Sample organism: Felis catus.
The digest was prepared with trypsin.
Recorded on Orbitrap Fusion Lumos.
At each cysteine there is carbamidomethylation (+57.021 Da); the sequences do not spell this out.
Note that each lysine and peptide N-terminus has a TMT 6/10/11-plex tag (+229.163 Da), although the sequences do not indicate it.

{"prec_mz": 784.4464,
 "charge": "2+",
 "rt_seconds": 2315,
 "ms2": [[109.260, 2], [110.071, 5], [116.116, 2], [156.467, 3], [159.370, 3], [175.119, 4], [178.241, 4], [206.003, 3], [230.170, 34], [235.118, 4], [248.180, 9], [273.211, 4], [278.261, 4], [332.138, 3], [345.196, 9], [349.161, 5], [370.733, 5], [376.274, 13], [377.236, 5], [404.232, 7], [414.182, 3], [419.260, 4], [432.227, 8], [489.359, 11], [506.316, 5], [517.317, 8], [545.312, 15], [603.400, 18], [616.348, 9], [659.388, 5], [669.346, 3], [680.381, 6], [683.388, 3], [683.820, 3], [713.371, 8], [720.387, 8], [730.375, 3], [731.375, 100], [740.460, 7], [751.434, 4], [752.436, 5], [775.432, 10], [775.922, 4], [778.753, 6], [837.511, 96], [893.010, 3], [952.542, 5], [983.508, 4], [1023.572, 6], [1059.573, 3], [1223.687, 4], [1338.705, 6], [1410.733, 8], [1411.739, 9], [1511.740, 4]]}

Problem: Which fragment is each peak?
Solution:
- 376.274: y1+
- 489.359: y2+
- 603.400: y3+
- 740.460: y4+
- 837.511: y5+
- 419.260: y5++
- 952.542: y6+
- 1023.572: y7+
- 1223.687: y9+
- 345.196: b1+
- 432.227: b2+
- 545.312: b3+
- 616.348: b4+
- 731.375: b5+
- 713.371: b5-H2O+
- 404.232: a2+
- 517.317: a3+
- 775.432: prec-H2O++
- 775.922: prec-NH3++
- 235.118: int PH
- 349.161: int PHN
- 110.071: imm. H
- 230.170: tag ion

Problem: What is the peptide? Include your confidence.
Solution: DSIADPHNLK
Confidence in the match: 99%

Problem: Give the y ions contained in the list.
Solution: y1, y2, y3, y4, y5, y6, y7 and y9.

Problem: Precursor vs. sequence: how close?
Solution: A theoretical m/z of 784.4459 puts the error at +0.7 ppm.

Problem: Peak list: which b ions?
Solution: b1, b2, b3, b4 and b5.